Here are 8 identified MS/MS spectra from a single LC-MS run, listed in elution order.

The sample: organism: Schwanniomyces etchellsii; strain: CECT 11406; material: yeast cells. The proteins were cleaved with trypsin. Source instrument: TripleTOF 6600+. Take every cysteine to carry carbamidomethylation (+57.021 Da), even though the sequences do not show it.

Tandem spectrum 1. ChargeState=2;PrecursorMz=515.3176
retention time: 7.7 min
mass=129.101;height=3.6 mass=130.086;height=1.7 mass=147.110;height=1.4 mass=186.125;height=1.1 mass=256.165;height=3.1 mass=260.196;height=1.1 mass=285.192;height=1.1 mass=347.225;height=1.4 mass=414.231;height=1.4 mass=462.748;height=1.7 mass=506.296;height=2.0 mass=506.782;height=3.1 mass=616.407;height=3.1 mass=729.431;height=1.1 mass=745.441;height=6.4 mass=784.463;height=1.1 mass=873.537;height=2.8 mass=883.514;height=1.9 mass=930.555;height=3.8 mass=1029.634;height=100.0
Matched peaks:
147.110,y1 +K
347.225,y3 +TV
616.407,y6 +GVI
745.441,y7 +E
873.537,y8 +K
930.555,y9 +G
285.192,b3 +VGK
414.231,b4 +E
784.463,b8
883.514,b9 +V
130.086,y1-NH3
129.101,a2
Best match: VGKEGVITVK (confidence 99%)
PTMs: none
Precursor error: -2.3 ppm
Bond coverage: 7 of 9
Stretches of unproven order: G5-I7

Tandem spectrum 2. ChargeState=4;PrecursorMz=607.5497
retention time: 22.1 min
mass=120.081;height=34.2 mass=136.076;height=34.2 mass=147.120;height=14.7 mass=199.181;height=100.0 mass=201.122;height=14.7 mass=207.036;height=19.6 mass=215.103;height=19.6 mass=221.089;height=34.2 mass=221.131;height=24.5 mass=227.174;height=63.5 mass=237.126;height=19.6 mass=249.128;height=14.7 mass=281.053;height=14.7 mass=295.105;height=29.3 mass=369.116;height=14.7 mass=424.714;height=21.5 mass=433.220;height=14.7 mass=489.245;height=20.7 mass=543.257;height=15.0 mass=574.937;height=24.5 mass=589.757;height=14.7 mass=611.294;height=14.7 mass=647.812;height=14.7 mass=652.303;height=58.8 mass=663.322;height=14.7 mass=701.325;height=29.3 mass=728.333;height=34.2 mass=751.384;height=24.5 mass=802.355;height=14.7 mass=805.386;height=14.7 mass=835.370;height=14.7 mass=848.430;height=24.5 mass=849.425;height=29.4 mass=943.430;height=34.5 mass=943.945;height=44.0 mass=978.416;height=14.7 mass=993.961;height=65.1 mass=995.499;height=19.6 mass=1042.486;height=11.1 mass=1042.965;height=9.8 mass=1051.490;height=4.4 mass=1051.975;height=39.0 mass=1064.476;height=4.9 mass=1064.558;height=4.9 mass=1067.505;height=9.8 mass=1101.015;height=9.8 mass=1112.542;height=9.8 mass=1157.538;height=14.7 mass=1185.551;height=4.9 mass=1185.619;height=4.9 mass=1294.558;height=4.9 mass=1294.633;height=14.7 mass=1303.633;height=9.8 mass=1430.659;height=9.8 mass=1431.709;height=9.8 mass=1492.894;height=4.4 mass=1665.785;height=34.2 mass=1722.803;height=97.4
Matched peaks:
1157.538,y12
1294.633,y13 +H
647.812,y13++
1665.785,y17
1722.803,y18 +G
574.937,y18+++
943.430,y19++ +Y
993.961,y20++ +T
1051.490,y21++ +D
701.325,y21+++
1101.015,y22++ +V
227.174,b2 +II
1042.486,y21-H2O++
1042.965,y21-NH3++
199.181,a2
215.103,int(VD)
120.081,imm(F)
136.076,imm(Y)
Best match: IIVDTYGGWGAHGGGAFSGKDFSK (confidence 90%)
PTMs: none
Precursor error: +1.7 ppm
Bond coverage: 8 of 23
Stretches of unproven order: G8-A11, G13-K24

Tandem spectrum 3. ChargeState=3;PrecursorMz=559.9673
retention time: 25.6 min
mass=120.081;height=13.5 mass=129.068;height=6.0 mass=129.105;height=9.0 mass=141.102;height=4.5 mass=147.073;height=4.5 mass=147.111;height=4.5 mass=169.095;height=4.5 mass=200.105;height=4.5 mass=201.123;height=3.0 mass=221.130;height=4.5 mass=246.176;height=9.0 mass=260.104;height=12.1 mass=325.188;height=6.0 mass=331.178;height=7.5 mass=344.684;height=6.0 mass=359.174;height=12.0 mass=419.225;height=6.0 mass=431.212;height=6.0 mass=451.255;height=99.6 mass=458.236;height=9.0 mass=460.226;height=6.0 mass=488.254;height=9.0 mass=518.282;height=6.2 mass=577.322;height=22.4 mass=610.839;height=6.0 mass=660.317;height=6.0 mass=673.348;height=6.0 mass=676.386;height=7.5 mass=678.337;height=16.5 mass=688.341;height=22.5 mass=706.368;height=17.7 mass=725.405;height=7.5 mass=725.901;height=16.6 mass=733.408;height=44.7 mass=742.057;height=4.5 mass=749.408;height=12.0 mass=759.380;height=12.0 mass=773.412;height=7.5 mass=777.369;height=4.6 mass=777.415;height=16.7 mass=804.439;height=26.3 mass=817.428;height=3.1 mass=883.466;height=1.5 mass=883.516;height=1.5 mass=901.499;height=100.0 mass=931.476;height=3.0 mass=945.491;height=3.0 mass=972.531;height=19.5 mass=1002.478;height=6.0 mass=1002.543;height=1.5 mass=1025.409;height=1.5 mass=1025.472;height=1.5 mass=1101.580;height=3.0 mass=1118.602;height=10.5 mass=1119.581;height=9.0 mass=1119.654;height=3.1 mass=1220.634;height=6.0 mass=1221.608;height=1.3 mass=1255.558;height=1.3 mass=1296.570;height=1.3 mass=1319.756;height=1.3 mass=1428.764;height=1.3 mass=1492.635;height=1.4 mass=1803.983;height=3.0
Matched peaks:
147.111,y1 +K
246.176,y2 +V
577.322,y5 +TTE
676.386,y6 +V
733.408,y7 +G
804.439,y8 +A
901.499,y9 +P
451.255,y9++
972.531,y10 +A
1220.634,y12 +TF
610.839,y12++
129.068,b2 +AG
260.104,b3 +M
359.174,b4 +V
458.236,b5 +V
706.368,b7 +TF
945.491,b10 +APA
1101.580,b12 +GV
688.341,b7-H2O
759.380,b8-H2O
331.178,a4
141.102,int(AP-CO)
169.095,int(AP)
201.123,int(VT)
325.188,int(PAGV)
419.225,int(VTFA)
431.212,int(VTTE)
120.081,imm(F)
Best match: AGMVVTFAPAGVTTEVK (confidence 99%)
PTMs: none
Precursor error: -0.4 ppm
Bond coverage: 12 of 16
Stretches of unproven order: A1-G2, T6-F7, T13-E15

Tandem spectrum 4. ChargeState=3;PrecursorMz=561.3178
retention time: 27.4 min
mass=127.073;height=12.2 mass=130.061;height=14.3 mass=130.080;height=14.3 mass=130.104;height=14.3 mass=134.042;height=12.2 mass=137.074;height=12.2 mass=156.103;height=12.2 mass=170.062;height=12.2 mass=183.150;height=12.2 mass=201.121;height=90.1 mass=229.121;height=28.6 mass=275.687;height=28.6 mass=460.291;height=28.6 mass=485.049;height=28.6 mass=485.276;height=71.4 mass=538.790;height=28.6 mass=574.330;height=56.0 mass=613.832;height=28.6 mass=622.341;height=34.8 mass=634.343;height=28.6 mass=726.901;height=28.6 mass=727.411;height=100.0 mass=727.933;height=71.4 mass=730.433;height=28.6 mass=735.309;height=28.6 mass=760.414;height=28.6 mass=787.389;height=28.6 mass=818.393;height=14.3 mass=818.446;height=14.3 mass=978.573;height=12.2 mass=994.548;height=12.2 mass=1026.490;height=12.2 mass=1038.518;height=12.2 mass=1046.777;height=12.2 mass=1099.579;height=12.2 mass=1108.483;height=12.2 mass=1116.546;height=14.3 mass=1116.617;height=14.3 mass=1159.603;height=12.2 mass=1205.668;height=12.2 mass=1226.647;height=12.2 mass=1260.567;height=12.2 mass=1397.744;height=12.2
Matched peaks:
460.291,y4
574.330,y5 +N
760.414,y6 +W
622.341,y10++
727.411,y12++ +PL
229.121,b2 +DL
1226.647,y10-NH3
613.832,y10-NH3++
201.121,a2
Best match: DLPLKLNQWNSVVR (confidence 90%)
PTMs: none
Precursor error: +0.3 ppm
Bond coverage: 5 of 13
Stretches of unproven order: D1-L2, P3-L4, K5-Q8, S11-R14

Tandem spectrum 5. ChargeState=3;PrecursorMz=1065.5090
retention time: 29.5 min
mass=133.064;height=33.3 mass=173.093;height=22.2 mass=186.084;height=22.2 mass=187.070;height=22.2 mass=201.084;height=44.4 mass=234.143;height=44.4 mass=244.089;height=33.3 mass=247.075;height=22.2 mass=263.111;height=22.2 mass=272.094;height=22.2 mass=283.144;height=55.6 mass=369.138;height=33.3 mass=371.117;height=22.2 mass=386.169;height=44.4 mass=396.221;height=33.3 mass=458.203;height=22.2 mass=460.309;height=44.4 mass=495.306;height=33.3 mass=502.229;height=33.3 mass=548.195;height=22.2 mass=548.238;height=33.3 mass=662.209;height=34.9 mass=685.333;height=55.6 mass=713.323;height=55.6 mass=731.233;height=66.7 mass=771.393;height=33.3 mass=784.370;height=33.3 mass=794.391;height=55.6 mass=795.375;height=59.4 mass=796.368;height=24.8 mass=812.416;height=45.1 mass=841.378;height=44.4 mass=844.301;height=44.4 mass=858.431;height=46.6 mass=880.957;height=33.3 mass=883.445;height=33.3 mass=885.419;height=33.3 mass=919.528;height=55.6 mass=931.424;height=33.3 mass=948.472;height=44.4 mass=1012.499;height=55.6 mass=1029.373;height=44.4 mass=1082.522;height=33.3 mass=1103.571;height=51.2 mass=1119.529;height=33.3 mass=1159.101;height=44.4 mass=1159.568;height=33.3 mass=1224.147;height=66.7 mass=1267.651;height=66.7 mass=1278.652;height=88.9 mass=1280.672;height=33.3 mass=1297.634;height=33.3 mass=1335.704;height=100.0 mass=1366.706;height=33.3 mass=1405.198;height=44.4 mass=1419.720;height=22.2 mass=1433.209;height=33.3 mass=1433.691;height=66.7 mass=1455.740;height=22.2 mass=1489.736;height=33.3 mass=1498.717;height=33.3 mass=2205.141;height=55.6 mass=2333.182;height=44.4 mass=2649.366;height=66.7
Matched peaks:
234.143,y2 +SK
460.309,y4 +LI
919.528,y9
1278.652,y14
1335.704,y15 +G
2205.141,y23
2333.182,y24 +Q
1433.209,y29++
201.084,b2 +EA
662.209,b6
369.138,b4-H2O
731.233,b7-H2O
844.301,b8-H2O
173.093,a2
Best match: EAEGCDSLQGFQISHSLGGGTGSGMGTLLISK (confidence 90%)
PTMs: only the fixed ones
Precursor error: +1.0 ppm
Bond coverage: 10 of 31
Stretches of unproven order: E1-A2, G4-D6, S7-L8, G10-L17, G19-S23, G24-L28, S31-K32

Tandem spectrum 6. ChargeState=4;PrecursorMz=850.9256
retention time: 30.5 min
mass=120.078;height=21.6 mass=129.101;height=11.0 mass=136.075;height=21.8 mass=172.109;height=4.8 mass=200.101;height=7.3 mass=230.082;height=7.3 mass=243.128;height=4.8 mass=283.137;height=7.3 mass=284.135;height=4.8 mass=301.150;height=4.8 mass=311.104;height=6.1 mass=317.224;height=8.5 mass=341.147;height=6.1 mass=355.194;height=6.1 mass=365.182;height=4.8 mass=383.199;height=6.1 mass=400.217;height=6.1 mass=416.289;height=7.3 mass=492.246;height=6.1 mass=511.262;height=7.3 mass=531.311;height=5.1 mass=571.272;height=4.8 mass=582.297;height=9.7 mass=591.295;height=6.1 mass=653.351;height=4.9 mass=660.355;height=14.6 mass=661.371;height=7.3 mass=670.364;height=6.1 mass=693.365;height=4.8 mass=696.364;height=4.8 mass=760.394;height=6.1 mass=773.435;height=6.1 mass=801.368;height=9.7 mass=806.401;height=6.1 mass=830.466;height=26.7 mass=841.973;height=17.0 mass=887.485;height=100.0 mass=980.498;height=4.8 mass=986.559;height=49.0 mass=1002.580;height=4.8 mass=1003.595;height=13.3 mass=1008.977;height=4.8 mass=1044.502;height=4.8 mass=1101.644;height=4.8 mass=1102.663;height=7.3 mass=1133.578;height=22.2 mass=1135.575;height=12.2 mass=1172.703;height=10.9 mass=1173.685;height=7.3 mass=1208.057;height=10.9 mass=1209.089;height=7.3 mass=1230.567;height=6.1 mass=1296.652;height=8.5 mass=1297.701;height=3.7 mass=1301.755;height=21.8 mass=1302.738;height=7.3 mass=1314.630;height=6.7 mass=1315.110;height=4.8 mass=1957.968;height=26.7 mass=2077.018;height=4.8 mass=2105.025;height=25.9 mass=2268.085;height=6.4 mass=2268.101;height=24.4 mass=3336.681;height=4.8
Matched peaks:
317.224,y3 +VAK
416.289,y4 +V
531.311,y5 +D
660.355,y6 +E
773.435,y7 +I
830.466,y8 +G
887.485,y9 +G
986.559,y10 +V
1133.578,y11 +M[Oxidation]
492.246,b4
1296.652,b11
1957.968,b17
2105.025,b18 +F
2268.101,b19 +Y
1208.057,b20++ +M[Oxidation]
1314.630,b23++ +VGG
129.101,y1-H2O
806.401,y15-NH3++
582.297,b10-H2O++
1044.502,b18-NH3++
341.147,int(PEN)
120.078,imm(F)
136.075,imm(Y)
Best match: SFKEVLEGKYDHLPENAFYM[Oxidation]VGGIEDVVAK (confidence 90%)
PTMs: oxidation on M20
Precursor error: +1.1 ppm
Bond coverage: 13 of 29
Stretches of unproven order: S1-E4, V5-D11, H12-A17, V28-K30

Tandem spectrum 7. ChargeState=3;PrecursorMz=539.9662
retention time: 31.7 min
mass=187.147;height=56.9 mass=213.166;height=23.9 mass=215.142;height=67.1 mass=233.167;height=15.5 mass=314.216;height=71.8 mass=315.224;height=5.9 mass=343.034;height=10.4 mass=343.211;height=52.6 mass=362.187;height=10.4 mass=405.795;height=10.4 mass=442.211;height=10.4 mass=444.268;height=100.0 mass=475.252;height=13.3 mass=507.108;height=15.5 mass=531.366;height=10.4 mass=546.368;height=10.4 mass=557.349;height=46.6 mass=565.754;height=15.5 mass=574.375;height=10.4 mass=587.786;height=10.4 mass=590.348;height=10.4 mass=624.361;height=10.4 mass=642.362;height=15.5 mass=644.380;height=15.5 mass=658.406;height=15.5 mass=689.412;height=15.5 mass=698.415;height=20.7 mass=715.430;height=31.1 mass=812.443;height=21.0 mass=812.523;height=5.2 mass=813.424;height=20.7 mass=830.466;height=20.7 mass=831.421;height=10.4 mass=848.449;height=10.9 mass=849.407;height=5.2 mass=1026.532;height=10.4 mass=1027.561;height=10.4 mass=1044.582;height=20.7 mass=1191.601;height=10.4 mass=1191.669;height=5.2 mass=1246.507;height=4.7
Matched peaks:
343.211,y3 +PAR
557.349,y5 +LT
1191.601,y11
215.142,b2 +TL
813.424,y8-NH3
1026.532,y10-H2O
587.786,y11-NH3++
187.147,a2
475.252,int(VLFD)
Best match: TLVLFDVDGTLTPAR (confidence 90%)
PTMs: none
Precursor error: -0.4 ppm
Bond coverage: 4 of 14
Stretches of unproven order: T1-L2, V3-L4, F5-T10, L11-T12, P13-R15

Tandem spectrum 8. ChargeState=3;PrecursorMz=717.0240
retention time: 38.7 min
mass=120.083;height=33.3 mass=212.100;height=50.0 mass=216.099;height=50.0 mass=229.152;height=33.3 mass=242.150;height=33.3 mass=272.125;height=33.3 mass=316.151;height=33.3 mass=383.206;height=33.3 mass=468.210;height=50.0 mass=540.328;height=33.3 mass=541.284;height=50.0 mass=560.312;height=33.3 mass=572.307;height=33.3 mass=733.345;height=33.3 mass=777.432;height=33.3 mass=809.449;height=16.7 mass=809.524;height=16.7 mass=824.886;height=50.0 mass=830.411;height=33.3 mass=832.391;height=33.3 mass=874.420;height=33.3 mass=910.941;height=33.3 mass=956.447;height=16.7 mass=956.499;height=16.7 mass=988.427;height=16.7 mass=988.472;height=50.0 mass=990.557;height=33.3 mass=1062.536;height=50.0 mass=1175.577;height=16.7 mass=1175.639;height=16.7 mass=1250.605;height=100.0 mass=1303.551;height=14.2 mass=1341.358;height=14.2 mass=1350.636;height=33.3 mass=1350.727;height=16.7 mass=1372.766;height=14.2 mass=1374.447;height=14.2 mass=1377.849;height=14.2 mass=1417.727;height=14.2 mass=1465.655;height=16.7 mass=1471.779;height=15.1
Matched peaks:
541.284,y5
874.420,y8 +DAF
988.472,y9 +N
1250.605,y11 +YV
910.941,y17++
216.099,b2 +SQ
1062.536,b10
120.083,imm(F)
Best match: SQLTALADVYVNDAFGTAHR (confidence 90%)
PTMs: none
Precursor error: -4.6 ppm
Bond coverage: 7 of 19
Stretches of unproven order: S1-Q2, T4-V9, D13-F15, G16-R20